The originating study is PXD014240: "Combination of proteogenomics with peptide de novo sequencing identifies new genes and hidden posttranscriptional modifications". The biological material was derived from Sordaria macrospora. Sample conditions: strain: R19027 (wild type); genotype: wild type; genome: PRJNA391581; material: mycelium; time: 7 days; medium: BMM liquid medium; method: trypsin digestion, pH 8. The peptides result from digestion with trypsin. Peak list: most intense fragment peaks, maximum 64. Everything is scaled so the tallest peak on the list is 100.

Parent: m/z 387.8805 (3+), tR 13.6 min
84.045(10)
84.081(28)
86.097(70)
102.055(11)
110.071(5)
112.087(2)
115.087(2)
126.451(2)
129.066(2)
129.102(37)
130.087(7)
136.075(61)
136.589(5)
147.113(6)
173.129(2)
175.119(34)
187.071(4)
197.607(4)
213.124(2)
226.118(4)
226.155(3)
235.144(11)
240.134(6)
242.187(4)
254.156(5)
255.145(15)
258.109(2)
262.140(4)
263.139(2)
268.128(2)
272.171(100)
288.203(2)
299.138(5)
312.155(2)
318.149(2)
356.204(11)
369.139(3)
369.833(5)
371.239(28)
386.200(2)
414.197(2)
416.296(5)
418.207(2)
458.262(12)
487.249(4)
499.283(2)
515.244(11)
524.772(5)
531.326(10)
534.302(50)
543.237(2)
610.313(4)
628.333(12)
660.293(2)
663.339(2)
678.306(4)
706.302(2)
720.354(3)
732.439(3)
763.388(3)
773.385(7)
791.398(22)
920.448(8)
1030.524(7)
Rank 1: IKEAGEYVPR (very strong)
Modifications: none; Precursor mass error: +0.6 ppm; Bond coverage: 8 of 9; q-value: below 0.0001; Protein match: Spindle pole body component (SMACR_00748, A0A8S8ZZZ8); Position in protein: 930-939; Species: Sordaria macrospora; Residues the ladder does not order: E3-A4
Peak annotations:
272.171 → y2
86.097 → imm L/I
136.075 → imm Y
534.302 → y4
175.119 → y1
84.081 → imm K-NH3
371.239 → y3
791.398 → b7
255.145 → y2-NH3
628.333 → b6
235.144 → internal-YV-CO
102.055 → imm E
84.045 → imm E-H2O
920.448 → y8
773.385 → b7-H2O
1030.524 → y9-H2O
524.772 → y9²⁺
136.589 → y2²⁺
610.313 → b6-H2O
187.071 → internal-GE
242.187 → b2
720.354 → y6
663.339 → y5
499.283 → b5
263.139 → internal-YV
258.109 → internal-EAG
129.066 → internal-AG
213.124 → b4-NH3²⁺
386.200 → internal-KEAG
112.087 → imm R-NH3